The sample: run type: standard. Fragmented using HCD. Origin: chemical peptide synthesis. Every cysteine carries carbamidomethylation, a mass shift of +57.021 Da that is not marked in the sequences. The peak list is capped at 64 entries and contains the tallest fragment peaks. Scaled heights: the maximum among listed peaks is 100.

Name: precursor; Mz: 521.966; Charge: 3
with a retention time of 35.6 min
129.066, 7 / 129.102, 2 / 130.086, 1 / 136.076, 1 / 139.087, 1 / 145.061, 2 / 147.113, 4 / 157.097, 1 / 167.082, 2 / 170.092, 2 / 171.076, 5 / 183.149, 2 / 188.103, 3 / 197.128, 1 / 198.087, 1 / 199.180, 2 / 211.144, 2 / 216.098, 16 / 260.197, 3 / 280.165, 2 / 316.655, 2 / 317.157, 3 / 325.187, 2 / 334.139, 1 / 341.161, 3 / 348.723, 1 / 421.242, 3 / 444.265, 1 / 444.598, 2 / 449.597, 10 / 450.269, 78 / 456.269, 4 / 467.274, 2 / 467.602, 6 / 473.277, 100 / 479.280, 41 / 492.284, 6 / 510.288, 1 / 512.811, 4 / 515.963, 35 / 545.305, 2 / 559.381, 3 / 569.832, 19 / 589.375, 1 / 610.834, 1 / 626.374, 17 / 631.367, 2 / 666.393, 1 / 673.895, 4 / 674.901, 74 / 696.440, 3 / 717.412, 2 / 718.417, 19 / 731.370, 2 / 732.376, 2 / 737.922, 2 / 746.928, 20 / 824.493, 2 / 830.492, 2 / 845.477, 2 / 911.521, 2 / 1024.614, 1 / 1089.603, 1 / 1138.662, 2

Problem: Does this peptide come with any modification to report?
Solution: Negative.

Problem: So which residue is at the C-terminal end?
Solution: K, lysine.

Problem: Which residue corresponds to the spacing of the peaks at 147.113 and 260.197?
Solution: Gap 113.084: leucine or isoleucine (L/I), residue mass 113.084.

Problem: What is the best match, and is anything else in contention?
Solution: AGSPINLSQHSLVIK
P(correct): 99%
Other candidates: n/a

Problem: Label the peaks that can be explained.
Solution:
- 129.07: b2
- 129.10: y1-H2O
- 130.09: y1-NH3
- 145.06: int(GS)
- 147.11: y1
- 183.15: int(PI-CO)
- 188.10: a3
- 198.09: b3-H2O
- 211.14: int(PI)
- 216.10: b3
- 260.20: y2
- 325.19: int(PIN)
- 348.72: y6²⁺
- 450.27: y12³⁺
- 456.27: y8²⁺
- 479.28: y13³⁺
- 512.81: y9²⁺
- 515.96: precursor-H2O³⁺
- 559.38: y5
- 569.83: y10²⁺
- 626.37: y11²⁺
- 666.39: y12-NH3²⁺
- 674.90: y12²⁺
- 696.44: y6
- 718.42: y13²⁺
- 737.92: y14-H2O²⁺
- 746.93: y14²⁺
- 824.49: y7
- 1024.61: y9
- 1138.66: y10